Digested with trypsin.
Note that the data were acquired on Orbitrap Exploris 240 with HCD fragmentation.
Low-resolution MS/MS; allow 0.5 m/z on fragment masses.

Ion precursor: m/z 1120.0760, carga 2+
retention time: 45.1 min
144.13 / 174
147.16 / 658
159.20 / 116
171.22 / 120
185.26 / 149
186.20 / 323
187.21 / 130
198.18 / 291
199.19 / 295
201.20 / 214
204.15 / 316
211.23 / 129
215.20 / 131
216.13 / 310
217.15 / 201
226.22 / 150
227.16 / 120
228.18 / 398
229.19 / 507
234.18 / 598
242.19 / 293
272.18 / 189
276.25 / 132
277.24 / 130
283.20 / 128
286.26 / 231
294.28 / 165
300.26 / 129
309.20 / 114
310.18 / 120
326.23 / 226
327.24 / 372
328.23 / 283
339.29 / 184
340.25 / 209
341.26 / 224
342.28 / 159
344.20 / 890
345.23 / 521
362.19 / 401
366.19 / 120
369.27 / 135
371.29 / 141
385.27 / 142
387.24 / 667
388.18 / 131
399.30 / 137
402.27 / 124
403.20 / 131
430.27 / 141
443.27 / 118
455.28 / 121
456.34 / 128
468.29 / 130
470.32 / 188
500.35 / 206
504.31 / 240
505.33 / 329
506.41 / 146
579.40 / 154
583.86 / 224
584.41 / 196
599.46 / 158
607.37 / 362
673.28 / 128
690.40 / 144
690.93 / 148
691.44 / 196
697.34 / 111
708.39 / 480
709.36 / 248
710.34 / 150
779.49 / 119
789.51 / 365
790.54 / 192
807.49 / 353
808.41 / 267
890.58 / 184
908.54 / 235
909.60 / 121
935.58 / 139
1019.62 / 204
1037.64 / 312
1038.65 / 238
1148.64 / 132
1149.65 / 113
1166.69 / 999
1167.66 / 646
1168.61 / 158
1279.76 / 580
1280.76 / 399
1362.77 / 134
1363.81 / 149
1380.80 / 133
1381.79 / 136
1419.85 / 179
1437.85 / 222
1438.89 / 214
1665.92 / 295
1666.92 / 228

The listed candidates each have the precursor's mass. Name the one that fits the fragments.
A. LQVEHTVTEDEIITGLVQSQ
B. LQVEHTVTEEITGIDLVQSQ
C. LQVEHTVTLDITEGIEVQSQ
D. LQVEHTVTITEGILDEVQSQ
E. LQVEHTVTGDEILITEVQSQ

B fits best.

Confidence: very strong, 99%
Fragment ions: 147.16 (y_1); 234.18 (y_2); 362.19 (y_3); 242.19 (b_2); 341.26 (b_3); 470.32 (b_4); 607.37 (b_5); 708.39 (b_6); 807.49 (b_7); 908.54 (b_8); 1037.64 (b_9); 1166.69 (b_10); 1279.76 (b_11); 1380.80 (b_12); 1437.85 (b_13); 1665.92 (b_15); 216.13 (y_2-H2O); 344.20 (y_3-H2O); 443.27 (y_4-H2O); 690.40 (b_6-H2O); 691.44 (b_6-NH3); 789.51 (b_7-H2O); 890.58 (b_8-H2O); 1019.62 (b_9-H2O); 1148.64 (b_10-H2O); 1362.77 (b_12-H2O); 1363.81 (b_12-NH3); 1419.85 (b_13-H2O); 579.40 (a_5); 779.49 (a_7); 709.36 (b_6 isotope); 909.60 (b_8 isotope); 1038.65 (b_9 isotope); 1167.66 (b_10 isotope); 1280.76 (b_11 isotope); 1381.79 (b_12 isotope); 1438.89 (b_13 isotope); 1666.92 (b_15 isotope)